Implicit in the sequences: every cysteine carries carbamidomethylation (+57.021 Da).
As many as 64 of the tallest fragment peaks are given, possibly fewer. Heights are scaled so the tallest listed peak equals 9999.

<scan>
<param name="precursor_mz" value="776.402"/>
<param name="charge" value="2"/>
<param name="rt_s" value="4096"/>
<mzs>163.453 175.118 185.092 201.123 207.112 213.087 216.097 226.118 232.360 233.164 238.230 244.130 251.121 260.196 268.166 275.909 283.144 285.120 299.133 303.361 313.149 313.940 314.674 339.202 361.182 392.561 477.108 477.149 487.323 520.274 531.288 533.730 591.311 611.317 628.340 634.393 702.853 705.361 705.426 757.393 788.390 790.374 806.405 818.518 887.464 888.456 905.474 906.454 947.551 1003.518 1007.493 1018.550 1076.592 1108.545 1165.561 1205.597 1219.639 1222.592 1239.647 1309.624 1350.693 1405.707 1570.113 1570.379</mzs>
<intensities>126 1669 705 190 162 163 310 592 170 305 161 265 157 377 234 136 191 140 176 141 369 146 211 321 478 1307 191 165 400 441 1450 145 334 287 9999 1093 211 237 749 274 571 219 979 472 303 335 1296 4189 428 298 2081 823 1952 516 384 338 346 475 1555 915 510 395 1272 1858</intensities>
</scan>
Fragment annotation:
260.196 → y2 +IK
487.323 → y4 +NI
634.393 → y5 +F
705.426 → y6 +A
818.518 → y7 +L
947.551 → y8 +E
1076.592 → y9 +E
1239.647 → y10 +Y
185.092 → b2 +SP
313.149 → b3 +Q
1405.707 → b12
611.317 → y10-H2O++
1350.693 → y11-NH3
Best match: SPQYEELAFNIIK, 0.99
Molecular formula: C72H110N16O22; Calculated mass: 1550.7981 Da; Bond coverage: 10 of 12; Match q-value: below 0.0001; Species: Schistosoma mansoni; Precursor neutral mass: 1550.789 Da; Order taken from the database: S1-P2, N10-I11
Probably co-isolated: KDLYANTVLSGGTTMFPGIADR, charge 3, m/z 776.40; its peaks: y1 175.118, b2 244.130, y3 361.182, b4 520.274, y5 531.288, b5 591.311, y6 628.340, b7 806.405, b8 905.474, y8 906.454, y9 1007.493, b9 1018.550, y10 1108.545, y11 1165.561, y12 1222.592, y13 1309.624

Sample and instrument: Source organism: Schistosoma mansoni. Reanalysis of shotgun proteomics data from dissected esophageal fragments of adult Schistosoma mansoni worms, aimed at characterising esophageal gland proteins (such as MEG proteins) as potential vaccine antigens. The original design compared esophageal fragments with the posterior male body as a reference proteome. Sample details: material: esophageal fragment of adult worm; time: adult, 45 days after mouse infection. Protein digestion was performed with trypsin. The instrument was Q Exactive HF.